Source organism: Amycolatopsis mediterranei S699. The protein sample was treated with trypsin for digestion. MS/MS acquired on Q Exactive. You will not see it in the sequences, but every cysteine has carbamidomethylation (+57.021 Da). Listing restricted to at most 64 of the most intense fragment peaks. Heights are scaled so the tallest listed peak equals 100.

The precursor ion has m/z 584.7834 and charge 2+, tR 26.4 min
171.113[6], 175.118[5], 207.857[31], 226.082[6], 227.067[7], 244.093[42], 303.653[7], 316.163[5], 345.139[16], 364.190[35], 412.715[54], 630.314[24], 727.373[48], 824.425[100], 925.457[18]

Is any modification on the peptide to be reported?
No, there is none to report.

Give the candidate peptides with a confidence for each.
NETPPPSEAAR 0.99

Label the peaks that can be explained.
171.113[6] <n/a>, 175.118[5] <y1+>, 207.857[31] <n/a>, 226.082[6] <b2-H2O+>, 227.067[7] <b2-NH3+>, 244.093[42] <b2+>, 303.653[7] <n/a>, 316.163[5] <n/a>, 345.139[16] <b3+>, 364.190[35] <y7++>, 412.715[54] <y8++>, 630.314[24] <y6+>, 727.373[48] <y7+>, 824.425[100] <y8+>, 925.457[18] <n/a>

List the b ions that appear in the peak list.
b2 and b3.

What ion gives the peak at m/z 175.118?
m/z 175.118 is assigned as y1+, that is, the last residue (R), charge 1+.